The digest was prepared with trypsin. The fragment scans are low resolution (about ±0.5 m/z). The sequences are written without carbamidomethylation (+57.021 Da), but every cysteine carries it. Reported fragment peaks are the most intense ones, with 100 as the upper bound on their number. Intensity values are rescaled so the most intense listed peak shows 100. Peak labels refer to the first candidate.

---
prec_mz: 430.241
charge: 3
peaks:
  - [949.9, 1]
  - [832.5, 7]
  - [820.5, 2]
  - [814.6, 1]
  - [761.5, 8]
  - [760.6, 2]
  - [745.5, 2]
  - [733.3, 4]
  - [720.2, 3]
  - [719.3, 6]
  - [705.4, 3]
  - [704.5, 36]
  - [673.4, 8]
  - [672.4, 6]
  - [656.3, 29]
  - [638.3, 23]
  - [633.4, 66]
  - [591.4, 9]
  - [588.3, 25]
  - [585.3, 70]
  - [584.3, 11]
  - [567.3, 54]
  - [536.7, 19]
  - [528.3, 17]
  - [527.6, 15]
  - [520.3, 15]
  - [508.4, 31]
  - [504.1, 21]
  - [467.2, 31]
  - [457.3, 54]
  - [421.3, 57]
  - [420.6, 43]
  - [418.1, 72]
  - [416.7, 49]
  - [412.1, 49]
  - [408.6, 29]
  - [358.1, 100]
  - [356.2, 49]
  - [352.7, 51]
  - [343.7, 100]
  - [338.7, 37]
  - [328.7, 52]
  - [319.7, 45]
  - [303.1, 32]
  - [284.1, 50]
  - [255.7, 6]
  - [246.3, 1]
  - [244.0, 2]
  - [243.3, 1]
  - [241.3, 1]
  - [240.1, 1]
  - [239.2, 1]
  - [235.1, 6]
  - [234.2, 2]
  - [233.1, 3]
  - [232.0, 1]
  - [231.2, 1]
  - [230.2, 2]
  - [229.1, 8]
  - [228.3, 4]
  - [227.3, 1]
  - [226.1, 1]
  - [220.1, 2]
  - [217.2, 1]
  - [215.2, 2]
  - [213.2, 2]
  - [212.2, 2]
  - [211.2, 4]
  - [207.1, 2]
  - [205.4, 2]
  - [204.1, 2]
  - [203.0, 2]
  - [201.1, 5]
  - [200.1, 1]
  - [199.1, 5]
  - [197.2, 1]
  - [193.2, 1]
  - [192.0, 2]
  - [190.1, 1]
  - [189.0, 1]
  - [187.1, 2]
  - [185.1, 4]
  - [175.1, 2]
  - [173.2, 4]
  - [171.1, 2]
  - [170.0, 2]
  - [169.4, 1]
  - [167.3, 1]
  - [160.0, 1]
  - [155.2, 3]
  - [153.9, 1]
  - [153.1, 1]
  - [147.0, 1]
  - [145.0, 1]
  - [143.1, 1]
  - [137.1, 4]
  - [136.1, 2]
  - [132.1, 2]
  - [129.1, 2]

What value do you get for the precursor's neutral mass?
1287.701 Da, calculated as (m/z − 1.00728) × 3.

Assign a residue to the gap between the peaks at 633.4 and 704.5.
That is a gap of 71.1, so it matches alanine (A) (residue mass 71.0).

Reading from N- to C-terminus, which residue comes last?
That is lysine (K).

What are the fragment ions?
y1 +K[Label:13C(6)15N(2)] (155.2), y4 +GSG (356.2), y5 +T (457.3), y5++ (229.1), y6 +A (528.3), y7 +G (585.3), y8 +A (656.3), y8++ (328.7), b2 +TP (199.1), b5 +HAL (520.3), b6 +I (633.4), b7 +A (704.5), b7++ (352.7), b8 +G (761.5), b9 +A (832.5), b9++ (416.7), b10++ +T (467.2), y1-H2O (137.1), y8-H2O (638.3), y12-H2O++ (536.7), b7 isotope (705.4)

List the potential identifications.
TPHALIAGATGSGK[Label:13C(6)15N(2)] (0.99)

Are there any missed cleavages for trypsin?
Missed sites: 0.

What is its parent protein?
FtsK/SpoIIIE (DNA translocase stage III) family protein (NWMN_1634, A0A0H3K908), residues 958 to 971.